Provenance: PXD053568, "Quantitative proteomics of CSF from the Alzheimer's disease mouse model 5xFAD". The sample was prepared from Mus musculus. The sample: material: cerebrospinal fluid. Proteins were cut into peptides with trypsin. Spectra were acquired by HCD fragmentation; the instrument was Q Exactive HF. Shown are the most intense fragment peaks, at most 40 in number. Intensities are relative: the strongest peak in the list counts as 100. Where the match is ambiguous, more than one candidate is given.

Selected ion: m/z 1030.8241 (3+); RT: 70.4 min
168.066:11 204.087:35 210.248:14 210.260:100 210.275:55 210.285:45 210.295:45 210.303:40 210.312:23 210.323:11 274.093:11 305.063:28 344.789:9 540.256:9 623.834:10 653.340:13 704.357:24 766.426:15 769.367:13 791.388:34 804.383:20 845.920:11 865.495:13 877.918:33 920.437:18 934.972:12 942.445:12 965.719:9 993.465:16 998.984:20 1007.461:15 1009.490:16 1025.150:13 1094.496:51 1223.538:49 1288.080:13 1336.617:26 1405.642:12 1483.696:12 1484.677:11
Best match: IPAAYHLVSQGHM[Oxidation]DAFLESSESPTETTR, probability 90%
Precursor error: +3.4 ppm
Matched intensity: 43%
Backbone bonds with an ion: 12 of 27
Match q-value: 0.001
Protein's organism: Mus musculus
Neutral mass: 3089.450 Da
Stretches of unproven order: I1-Y5, S9-A15, P23-R28
Matched peaks:
m/z 540.256: internal PAAYH
m/z 653.340: b6
m/z 704.357: y6
m/z 766.426: b7
m/z 791.388: y7
m/z 804.383: b15^2
m/z 865.495: b8
m/z 877.918: b16^2
m/z 920.437: y8
m/z 998.984: b18^2
m/z 1007.461: y9
m/z 1009.490: precursor-CH4SO^3
m/z 1025.150: precursor-NH3^3
m/z 1094.496: y10
m/z 1223.538: y11
m/z 1288.080: y23^2
m/z 1336.617: y12
m/z 1483.696: y13